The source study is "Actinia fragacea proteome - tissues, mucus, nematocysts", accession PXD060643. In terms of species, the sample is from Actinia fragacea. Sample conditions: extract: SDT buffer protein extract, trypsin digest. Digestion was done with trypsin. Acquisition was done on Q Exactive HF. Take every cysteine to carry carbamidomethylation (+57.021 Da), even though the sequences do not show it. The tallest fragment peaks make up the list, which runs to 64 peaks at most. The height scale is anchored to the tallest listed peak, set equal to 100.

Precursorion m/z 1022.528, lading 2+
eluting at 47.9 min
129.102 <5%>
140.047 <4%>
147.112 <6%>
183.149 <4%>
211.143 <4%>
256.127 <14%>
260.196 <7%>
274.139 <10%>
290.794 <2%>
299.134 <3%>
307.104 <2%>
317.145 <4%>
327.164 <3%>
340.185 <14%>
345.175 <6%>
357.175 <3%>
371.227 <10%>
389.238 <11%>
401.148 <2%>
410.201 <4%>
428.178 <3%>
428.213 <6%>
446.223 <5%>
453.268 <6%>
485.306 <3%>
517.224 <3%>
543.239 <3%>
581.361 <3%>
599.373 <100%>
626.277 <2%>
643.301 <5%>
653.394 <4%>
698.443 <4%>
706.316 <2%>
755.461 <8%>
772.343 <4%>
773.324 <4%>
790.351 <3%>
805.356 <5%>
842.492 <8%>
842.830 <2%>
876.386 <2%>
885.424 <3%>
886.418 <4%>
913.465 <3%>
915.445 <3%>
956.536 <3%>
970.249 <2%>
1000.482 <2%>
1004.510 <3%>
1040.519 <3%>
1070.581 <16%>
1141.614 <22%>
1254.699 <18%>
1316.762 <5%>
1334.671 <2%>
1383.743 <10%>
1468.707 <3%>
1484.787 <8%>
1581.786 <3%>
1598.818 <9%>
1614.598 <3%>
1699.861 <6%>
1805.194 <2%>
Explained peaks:
599.373	y5
1141.614	y11
1254.699	y12
1070.581	y10
340.185	int. PIE
256.127	b3-H2O
389.238	y3
1383.743	y13
274.139	b3
371.227	y3-H2O
1598.818	y15
1484.787	y14
842.492	y8
755.461	y7
260.196	y2
1699.861	y16
453.268	int. PIEI
345.175	b4
147.112	y1
428.213	b5-H2O
446.223	b5
129.102	y1-H2O
643.301	b7-H2O
773.324	b8-NH3
772.343	b8-H2O
698.443	y6
211.143	int. PI
183.149	int. PI-CO
317.145	int. TNT
886.418	b9-NH3
581.361	y5-H2O
885.424	b9-H2O
790.351	b8
956.536	y9
299.134	int. TNT-H2O
327.164	b4-H2O
1581.786	y15-NH3
543.239	b6-NH3
Candidates, best first:
  SSVATNTELANNSGVPIEIK: secure, 99%
Mods: none; Chemical formula: C86H146N24O33; Monoisotopic mass: 2043.0484 Da; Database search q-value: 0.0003; Protein match: Stress response protein nst1-like (LOC116306919, A0A6P8J0C4); Location: 827-846; Measured neutral mass: 2043.041 Da